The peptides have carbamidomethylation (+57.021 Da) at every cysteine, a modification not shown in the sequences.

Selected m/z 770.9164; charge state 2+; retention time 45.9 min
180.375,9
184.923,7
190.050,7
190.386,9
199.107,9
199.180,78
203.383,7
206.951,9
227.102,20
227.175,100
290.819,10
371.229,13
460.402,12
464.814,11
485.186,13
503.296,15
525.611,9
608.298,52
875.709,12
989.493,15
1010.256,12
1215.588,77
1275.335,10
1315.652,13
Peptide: IIVPEEEVEGWIK
Chance of being right: 90%
Calculated mass: 1539.8185 Da | Mass error: -0.1 ppm | Matched intensity: 72% | Order not shown by the fragments: P4-E5, E6-E9, G10-K13
Peak identities: {"b2": 227.175, "a2": 199.180, "y10": 1215.588, "y10^2+": 608.298, "int(PE)": 227.102, "y4": 503.296, "y8": 989.493, "int(PEEE)": 485.186, "int(PE-CO)": 199.107}

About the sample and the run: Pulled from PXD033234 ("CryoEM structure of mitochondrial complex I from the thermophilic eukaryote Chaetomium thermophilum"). Origin (species): Thermochaetoides thermophila. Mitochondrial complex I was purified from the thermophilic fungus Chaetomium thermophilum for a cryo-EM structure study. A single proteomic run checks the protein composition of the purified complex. Sample details: material: purified mitochondrial complex I. Proteins were proteolysed with trypsin. These are HCD spectra acquired on Orbitrap Fusion Lumos.